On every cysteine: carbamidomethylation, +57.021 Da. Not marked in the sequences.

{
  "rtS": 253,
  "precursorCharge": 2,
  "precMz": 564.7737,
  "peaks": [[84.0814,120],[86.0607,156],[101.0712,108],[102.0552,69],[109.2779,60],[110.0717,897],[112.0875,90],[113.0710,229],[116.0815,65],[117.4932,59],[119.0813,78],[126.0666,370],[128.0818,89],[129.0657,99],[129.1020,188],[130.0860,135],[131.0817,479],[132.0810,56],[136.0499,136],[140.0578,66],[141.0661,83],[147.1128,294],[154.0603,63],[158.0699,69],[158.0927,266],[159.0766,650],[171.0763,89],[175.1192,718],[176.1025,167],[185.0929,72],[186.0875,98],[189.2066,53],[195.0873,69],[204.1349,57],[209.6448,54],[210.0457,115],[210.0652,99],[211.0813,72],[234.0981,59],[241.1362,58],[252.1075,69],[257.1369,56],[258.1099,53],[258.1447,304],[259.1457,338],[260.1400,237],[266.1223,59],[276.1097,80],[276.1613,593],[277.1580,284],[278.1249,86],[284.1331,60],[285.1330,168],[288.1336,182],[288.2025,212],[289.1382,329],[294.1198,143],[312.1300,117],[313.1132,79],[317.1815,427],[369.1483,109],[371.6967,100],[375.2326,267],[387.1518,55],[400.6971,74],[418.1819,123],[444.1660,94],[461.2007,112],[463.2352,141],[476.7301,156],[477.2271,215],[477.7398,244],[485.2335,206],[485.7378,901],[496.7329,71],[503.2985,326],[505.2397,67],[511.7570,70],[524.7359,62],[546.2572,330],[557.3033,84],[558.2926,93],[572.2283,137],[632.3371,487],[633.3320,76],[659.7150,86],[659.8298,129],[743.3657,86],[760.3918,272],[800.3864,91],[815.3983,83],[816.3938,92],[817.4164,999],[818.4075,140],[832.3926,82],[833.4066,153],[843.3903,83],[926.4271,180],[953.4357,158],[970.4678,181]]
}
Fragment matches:
101.07	Q immonium
102.06	E immonium
110.07	H immonium
112.09	R-17 immonium
131.08	a2
141.07	b2-18
158.09	y1-17
159.08	b2
175.12	y1
186.09	internal GQ
211.08	internal H[+15.9949]G
258.11	internal QE
276.16	y2
284.13	a3
294.12	b3-18
312.13	b3
369.15	b4
371.70	y6-18^2+
375.23	y3
400.70	y7-17^2+
418.18	b8-18^2+
476.73	y8-18^2+
477.23	y8-17^2+
485.23	internal QEQV
485.74	y8^2+
503.30	y4
632.34	y5
743.37	y6-17
760.39	y6
800.39	y7-17
817.42	y7
953.44	y8-17
970.47	y8
Leading candidate: GTH[+15.9949]GQEQVTR
How sure: 0.90
Elemental formula: C44H73N17O18
Monoisotopic mass: 1127.5319 Da
Precursor error: +0.8 ppm
Cleavages seen: 8 of 9
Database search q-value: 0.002
Residues the ladder does not order: G1-T2

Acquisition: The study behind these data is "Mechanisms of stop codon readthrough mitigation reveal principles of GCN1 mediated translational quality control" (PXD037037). The study's record names Caenorhabditis elegans and Homo sapiens. The protein sample was treated with trypsin for digestion. Instrument and fragmentation method: Q Exactive HF, HCD.